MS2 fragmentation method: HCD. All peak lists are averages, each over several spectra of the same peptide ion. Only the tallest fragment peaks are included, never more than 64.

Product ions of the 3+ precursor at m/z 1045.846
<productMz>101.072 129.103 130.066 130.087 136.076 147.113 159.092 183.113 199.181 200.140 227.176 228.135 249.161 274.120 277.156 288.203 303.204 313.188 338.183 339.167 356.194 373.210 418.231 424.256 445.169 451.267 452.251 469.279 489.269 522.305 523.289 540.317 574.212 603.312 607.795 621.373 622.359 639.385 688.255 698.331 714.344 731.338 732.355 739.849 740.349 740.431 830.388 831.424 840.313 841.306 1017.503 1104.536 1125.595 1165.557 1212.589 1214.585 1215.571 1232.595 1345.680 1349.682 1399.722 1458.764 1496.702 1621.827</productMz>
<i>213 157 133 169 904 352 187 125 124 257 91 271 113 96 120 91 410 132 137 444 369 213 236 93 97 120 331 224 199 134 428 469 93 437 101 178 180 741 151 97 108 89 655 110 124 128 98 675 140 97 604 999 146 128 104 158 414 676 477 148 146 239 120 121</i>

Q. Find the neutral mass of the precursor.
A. M = (m/z − 1.00728) × 3 = 3134.516 Da.

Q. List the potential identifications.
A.
1) QVQLAVTNNDENSTYLIQSWVENADGVK 99%

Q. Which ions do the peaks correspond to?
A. 1104.536 [y10]; 136.076 [immonium Y]; 639.385 [b6]; 1232.595 [y11]; 831.424 [y8]; 732.355 [y7]; 1017.503 [y9]; 1345.680 [y12]; 540.317 [b5]; 339.167 [b3-NH3]; 603.312 [y6]; 523.289 [b5-NH3]; 1215.571 [y11-NH3]; 303.204 [y3]; 356.194 [b3]; 147.113 [y1]; 452.251 [b4-NH3]; 228.135 [b2]; 200.140 [a2]; 1458.764 [y13]; 418.231 [y4]; 469.279 [b4]; 101.072 [a1]; 489.269 [y5]; 159.092 [immonium W]; 622.359 [b6-NH3]; 621.373 [b6-H2O]; 130.087 [y1-NH3]; 1214.585 [y11-H2O]; 129.103 [y1-H2O]; 338.183 [b3-H2O]; 522.305 [b5-H2O]; 313.188 [internal QLA]; 740.431 [b7]; 199.181 [internal LI-CO]; 1621.827 [y14]; 451.267 [b4-H2O]; 277.156 [internal YL]; 1496.702 [b14-H2O]; 249.161 [internal YL-CO]; 714.344 [y7-H2O]; 1212.589 [b11]; 607.795 [y11-H2O^2]; 445.169 [internal TNND]; 274.120 [internal SW]; 227.176 [internal LI]

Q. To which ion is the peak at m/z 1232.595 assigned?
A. That peak, m/z 1232.595, is y11: the last 11 residues (QSWVENADGVK), charge 1+.

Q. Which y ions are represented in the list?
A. y1, y3, y4, y5, y6, y7, y8, y9, y10, y11, y12, y13 and y14.